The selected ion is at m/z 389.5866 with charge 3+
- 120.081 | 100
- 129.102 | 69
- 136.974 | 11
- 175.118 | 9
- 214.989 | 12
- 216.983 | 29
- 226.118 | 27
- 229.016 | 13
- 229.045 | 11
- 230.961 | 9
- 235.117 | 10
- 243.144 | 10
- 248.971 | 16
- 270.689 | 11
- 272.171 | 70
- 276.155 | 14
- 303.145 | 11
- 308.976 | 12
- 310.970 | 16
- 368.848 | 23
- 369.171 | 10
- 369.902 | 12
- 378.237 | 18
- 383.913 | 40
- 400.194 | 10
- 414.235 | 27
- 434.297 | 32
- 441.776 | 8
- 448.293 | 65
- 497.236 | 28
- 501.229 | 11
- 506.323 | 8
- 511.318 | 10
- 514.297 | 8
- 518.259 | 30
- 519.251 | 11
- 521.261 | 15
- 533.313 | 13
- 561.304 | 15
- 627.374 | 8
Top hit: KRVRIIEPR (confidence 99%)
PTMs: none | Formula: C51H95N19O12 | Error: -2.4 ppm | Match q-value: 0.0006 | Source protein: Coronin-1A (CORO1A, P31146) | Taxon: Homo sapiens | Stretches of unproven order: K1-R2, V3-R4, I6-E7
Annotation:
m/z 175.118: y1+
m/z 272.171: y2+
m/z 514.297: y4+
m/z 627.374: y5+
m/z 441.776: y7++
m/z 270.689: b4++
m/z 448.293: b7++
m/z 511.318: y8-NH3++
m/z 383.913: p-NH3+++

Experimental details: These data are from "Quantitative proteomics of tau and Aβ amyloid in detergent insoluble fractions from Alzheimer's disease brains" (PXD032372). Sample origin: Homo sapiens. Experimental condition: material: frontal cortex; clinical group: Alzheimer's disease. Proteins were cut into peptides with Lys-N. The fragmentation method was HCD, and the measurements were made on Orbitrap Eclipse.